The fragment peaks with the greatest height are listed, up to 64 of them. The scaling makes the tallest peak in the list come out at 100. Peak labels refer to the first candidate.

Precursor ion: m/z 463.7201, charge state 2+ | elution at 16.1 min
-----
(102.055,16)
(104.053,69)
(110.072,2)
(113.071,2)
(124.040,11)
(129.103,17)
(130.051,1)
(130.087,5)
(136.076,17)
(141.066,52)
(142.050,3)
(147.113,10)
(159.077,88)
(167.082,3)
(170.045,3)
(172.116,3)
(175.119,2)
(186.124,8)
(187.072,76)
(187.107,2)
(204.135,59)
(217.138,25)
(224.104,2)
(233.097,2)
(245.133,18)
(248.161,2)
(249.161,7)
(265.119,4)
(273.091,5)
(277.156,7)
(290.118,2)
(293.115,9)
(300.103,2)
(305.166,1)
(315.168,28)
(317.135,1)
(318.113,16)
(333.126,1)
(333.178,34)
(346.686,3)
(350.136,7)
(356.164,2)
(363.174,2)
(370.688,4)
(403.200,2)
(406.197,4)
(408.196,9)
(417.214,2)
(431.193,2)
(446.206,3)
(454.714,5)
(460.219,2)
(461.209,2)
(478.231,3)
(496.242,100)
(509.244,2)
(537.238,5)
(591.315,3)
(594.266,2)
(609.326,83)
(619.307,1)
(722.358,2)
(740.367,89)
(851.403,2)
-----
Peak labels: 147.113: y1, 204.135: y2, 333.178: y3, 496.242: y4, 609.326: y5, 305.166: y5^2, 740.367: y6, 370.688: y6^2, 187.072: b2, 318.113: b3, 431.193: b4, 594.266: b5, 129.103: y1-18, 130.087: y1-17, 186.124: y2-18, 187.107: y2-17, 315.168: y3-18, 478.231: y4-18, 591.315: y5-18, 722.358: y6-18, 851.403: y7-18, 300.103: b3-18, 159.077: a2, 290.118: a3, 403.200: a4, 454.714: precursor-18^2, 217.138: int ML-28, 245.133: int ML, 249.161: int LY-28, 265.119: int YE-28, 277.156: int LY, 293.115: int YE, 350.136: int YEG, 406.197: int LYE, 408.196: int MLY, 537.238: int EMLY, 102.055: imm(E), 104.053: imm(M), 136.076: imm(Y)
Interpretation: GEMLYEGK, 0.99
Elemental formula: C40H63N9O14S
Mass error: +4.5 ppm
Intensity explained: 88%
Bond coverage: 6 of 7
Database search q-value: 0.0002
Residues whose order the peaks leave open: G1-E2

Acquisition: The sample was obtained from Desulfofundulus sp. TPOSR. The sample: strain: TPOSR (DSM 110707); genome: GCF_011393055.1; material: cells; treatment: lactate (20 mM) as electron donor; time: mid-exponential phase. Proteins were cut into peptides with trypsin. Fragment spectra were generated by HCD and measured on Orbitrap Exploris 480.